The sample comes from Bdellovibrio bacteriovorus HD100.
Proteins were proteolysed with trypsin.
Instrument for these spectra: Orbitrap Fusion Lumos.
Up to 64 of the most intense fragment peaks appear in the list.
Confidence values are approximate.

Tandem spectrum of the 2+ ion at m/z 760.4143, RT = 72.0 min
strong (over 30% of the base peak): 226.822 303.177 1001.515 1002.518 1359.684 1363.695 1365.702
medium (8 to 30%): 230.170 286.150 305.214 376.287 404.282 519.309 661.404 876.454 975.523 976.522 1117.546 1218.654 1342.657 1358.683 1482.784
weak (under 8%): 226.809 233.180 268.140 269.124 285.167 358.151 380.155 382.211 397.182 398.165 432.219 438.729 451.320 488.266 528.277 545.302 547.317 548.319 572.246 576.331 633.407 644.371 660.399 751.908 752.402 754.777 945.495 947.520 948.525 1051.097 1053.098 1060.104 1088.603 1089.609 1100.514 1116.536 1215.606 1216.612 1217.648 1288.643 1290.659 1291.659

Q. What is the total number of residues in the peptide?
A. The peptide is 10 residues long.

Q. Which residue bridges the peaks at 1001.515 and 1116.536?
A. The gap equals 115.021 and corresponds to aspartate (D), which has a residue mass of 115.027.

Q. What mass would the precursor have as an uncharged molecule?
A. The m/z less the proton mass (1.00728), all multiplied by 2, is 1518.814 Da.

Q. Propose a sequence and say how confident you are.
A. (+304.21)-VDGWNVLEQR
Estimated confidence: near certain, 99%

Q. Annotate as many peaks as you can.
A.
303.177  y2
432.219  y3
545.302  y4
644.371  y5
1001.515  y8
1116.536  y9
404.282  b1
519.309  b2
576.331  b3
876.454  b5
975.523  b6
1088.603  b7
1217.648  b8
285.167  y2-H2O
286.150  y2-NH3
528.277  y4-NH3
376.287  a1
947.520  a6
358.151  int(GWN)
305.214  intact tag
948.525  a6 iso1

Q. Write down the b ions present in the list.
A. b1, b2, b3, b5, b6, b7 and b8.

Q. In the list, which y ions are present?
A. y2, y3, y4, y5, y8 and y9.

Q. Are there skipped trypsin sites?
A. None were missed.

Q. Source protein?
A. Glutamate-1-semialdehyde 2,1-aminomutase (hemL, Q6MHT9), residues 320 to 329.